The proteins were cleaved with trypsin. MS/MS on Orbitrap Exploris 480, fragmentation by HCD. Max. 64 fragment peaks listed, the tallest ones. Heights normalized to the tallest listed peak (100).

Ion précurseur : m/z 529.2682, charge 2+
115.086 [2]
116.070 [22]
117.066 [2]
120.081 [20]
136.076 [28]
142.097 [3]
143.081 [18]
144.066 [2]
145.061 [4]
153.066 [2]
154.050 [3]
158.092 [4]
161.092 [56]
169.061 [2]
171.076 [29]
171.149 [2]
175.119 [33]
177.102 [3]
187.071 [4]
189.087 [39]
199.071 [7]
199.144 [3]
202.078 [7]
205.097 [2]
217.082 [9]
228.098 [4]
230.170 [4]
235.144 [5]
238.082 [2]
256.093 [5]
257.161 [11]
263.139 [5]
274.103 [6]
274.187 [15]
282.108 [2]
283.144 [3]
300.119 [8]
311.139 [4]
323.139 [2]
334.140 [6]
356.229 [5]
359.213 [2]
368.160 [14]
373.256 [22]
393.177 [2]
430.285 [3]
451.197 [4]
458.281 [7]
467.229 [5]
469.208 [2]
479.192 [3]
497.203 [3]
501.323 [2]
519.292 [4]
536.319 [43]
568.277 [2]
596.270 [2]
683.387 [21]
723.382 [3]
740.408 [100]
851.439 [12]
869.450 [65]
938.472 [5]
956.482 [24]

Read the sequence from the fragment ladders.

In neutral form, the 2+ precursor at m/z 529.2682 has a mass of 1056.522 Da.

y series, C-terminal end first, starting from the mass of water plus a proton (19.018):
y1 175.119: +156.101 = R
y2 274.187: +99.068 = V
y3 373.256: +99.069 = V
y4 536.319: +163.063 = Y
y5 683.387: +147.068 = F
y6 740.408: +57.021 = G
y7 869.450: +129.042 = E
y8 956.482: +87.032 = S
Difference between MH+ and the last y ion: 101.05 = T

The peptide assignment is TSEGFYVVR, for which the calculated mass is 1056.524 Da.

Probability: 0.99
Labelled peaks: 740.408 (y6), 869.450 (y7), 161.092 (a2), 536.319 (y4), 189.087 (b2), 175.119 (y1), 171.076 (b2-H2O), 136.076 (Imm-Y), 956.482 (y8), 373.256 (y3), 683.387 (y5), 120.081 (Imm-F), 274.187 (y2), 368.160 (internal GFY), 851.439 (y7-H2O), 257.161 (y2-NH3), 217.082 (internal SE), 300.119 (b3-H2O), 199.071 (internal SE-H2O), 334.140 (internal EGF), 274.103 (internal SEG), 467.229 (internal GFYV), 938.472 (y8-H2O), 356.229 (y3-NH3), 235.144 (internal YV-CO), 263.139 (internal YV), 256.093 (internal SEG-H2O), 187.071 (internal EG), 158.092 (y1-NH3), 311.139 (internal FY), 519.292 (y4-NH3), 283.144 (internal FY-CO), 177.102 (internal GF-CO), 199.144 (internal VV), 497.203 (internal EGFY), 723.382 (y6-NH3), 205.097 (internal GF), 169.061 (internal EG-H2O), 171.149 (internal VV-CO)